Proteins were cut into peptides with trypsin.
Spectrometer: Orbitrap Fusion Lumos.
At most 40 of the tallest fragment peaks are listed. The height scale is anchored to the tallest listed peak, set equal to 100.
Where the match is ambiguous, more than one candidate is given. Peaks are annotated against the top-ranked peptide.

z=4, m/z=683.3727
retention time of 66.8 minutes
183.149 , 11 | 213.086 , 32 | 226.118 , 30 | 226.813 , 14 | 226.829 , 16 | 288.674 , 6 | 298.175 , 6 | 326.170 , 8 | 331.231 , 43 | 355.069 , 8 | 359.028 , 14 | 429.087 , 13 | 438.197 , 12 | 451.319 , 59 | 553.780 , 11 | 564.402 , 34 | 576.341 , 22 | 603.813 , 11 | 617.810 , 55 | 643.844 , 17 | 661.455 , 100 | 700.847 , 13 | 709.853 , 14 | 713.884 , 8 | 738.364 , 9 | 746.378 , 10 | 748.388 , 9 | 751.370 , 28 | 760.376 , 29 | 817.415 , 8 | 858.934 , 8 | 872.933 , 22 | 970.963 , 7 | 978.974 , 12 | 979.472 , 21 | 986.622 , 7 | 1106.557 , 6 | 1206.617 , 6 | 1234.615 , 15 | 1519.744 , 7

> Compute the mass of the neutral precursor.
2729.462 Da, obtained as 4 × (m/z − 1.00728).

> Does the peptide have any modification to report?
Yes, this peptide has a TMTpro tag on the N-terminus, deamidation on N2 and a TMTpro tag on K19.

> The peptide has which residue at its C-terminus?
Lysine, written K.

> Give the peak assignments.
- y1, 451.319
- y2, 564.402
- y3, 661.455
- y3++, 331.231
- y6, 986.622
- b2, 576.341
- b2++, 288.674
- b4, 748.388
- b7, 1106.557
- b7++, 553.780
- b8, 1234.615
- b8++, 617.810
- b10++, 709.853
- b11, 1519.744
- b11++, 760.376
- b13++, 872.933
- b15++, 978.974
- b10-H2O++, 700.847
- b11-H2O++, 751.370
- a8, 1206.617
- PD internal, 213.086
- QP internal, 226.118
- PDI internal, 326.170
- PQPD internal, 438.197
- b15++ 13C, 979.472

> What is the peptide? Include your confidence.
#1 [TMTpro]-RN[Deamidated]GDMLNQPSTPQPDIPLK[TMTpro], 0.99